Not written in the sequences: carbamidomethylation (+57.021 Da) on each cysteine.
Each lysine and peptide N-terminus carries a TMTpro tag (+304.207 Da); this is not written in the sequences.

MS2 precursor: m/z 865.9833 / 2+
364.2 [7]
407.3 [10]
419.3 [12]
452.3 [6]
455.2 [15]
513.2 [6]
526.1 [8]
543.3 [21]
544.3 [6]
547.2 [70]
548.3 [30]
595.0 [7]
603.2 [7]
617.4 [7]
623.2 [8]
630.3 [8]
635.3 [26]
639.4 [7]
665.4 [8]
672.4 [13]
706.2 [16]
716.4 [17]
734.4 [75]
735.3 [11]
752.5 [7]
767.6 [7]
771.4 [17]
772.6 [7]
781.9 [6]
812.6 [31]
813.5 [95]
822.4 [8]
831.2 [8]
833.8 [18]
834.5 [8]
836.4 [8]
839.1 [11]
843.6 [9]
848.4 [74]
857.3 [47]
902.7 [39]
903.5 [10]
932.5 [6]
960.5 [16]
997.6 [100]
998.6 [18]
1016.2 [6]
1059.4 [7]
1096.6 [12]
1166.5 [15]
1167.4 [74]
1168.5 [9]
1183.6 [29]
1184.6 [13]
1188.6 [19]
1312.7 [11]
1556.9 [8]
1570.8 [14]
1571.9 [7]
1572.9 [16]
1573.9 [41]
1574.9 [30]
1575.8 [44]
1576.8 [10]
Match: NESVPEVEALLAR, almost certain
PTMs: only the fixed ones | Elemental formula: C69[13C]7H128N18[15N]2O25 | Precursor mass error: -0.8 ppm | Explained intensity: 46% | Bonds covered: 8 of 12 | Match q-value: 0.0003 | Protein: Protein diaphanous homolog 3 (DIAPH3, Q9NSV4) | Precursor neutral mass: 1729.952 Da | Order not fixed by the main ion series: P5-E6, A9-A12
Ion assignments:
  543.3 y(5)+
  672.4 y(6)+ +E
  771.4 y(7)+ +V
  997.6 y(9)+ +PE
  1096.6 y(10)+ +V
  1183.6 y(11)+ +S
  1312.7 y(12)+ +E
  419.3 b(1)+ +N
  635.3 b(3)+ +ES
  734.4 b(4)+ +V
  960.5 b(6)+ +PE
  1059.4 b(7)+ +V
  1188.6 b(8)+ +E
  1556.9 b(12)+
  455.2 y(4)-NH3+
  617.4 b(3)-H2O+
  716.4 b(4)-H2O+
  813.5 b(5)-H2O+
  932.5 a(6)+
  857.3 p-H2O++
  544.3 y(5)+ M+1
  735.3 b(4)+ M+1
  772.6 y(7)+ M+1
  998.6 y(9)+ M+1
  1184.6 y(11)+ M+1

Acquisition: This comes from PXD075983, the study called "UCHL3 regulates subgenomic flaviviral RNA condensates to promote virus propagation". Material from Homo sapiens was analysed. Biotin-labelled proteins captured on streptavidin magnetic beads, eluted by boiling, digested, TMT labelled, peptides fractionated; LC-MS/MS on Q Exactive Orbitrap. Sample details: strain: HEK293; material: streptavidin pulldown of cell lysate; extract: biotinylated proteins (BASU proximity labelling, streptavidin enrichment); mixed conditions: ZIKV sfRNA-BoxB or control RNA motif, Zika virus or mock infection. Digest: trypsin. Precursors were fragmented using CID; instrument: Q Exactive HF. The fragment scans are low resolution (about ±0.5 m/z).